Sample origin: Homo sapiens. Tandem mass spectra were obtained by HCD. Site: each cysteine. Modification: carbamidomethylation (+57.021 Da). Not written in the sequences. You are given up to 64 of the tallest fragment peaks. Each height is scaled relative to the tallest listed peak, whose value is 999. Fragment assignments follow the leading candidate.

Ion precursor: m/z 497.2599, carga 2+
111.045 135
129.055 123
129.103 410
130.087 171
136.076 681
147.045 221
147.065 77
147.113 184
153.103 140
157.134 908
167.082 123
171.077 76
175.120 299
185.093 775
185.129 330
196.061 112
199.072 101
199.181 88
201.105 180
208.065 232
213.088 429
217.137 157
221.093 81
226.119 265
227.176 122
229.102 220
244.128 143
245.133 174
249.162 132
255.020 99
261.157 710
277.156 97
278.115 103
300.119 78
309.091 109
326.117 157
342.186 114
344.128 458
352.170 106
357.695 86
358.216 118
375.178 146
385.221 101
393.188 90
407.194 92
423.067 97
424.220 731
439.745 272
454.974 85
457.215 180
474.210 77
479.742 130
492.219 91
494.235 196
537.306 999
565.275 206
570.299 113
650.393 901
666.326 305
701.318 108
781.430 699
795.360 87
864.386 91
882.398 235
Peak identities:
147.113: y(1) +K
261.157: y(2) +N
424.220: y(3) +Y
537.306: y(4) +L
650.393: y(5) +L
781.430: y(6) +M
439.745: y(7)²⁺ +P
213.088: b(2) +DP
344.128: b(3) +M
457.215: b(4) +L
570.299: b(5) +L
129.103: y(1)-H2O
130.087: y(1)-NH3
244.128: y(2)-NH3
407.194: y(3)-NH3
326.117: b(3)-H2O
185.093: a(2)
199.181: int. LL-CO
201.105: int. PM-CO
217.137: int. ML-CO
227.176: int. LL
229.102: int. PM
245.133: int. ML
249.162: int. LY-CO
277.156: int. LY
278.115: int. YN
342.186: int. PML
358.216: int. MLL
136.076: imm Y
Peptide: DPMLLYNK [99%]
Modified residues: none; Monoisotopic mass: 992.5001 Da; Mass error: +5.2 ppm; Intensity explained: 63%; Bond coverage: 7 of 7; Source protein: Neprilysin (MME, P08473); Position in protein: 295-302; Protein's organism: Homo sapiens; Precursor neutral mass: 992.505 Da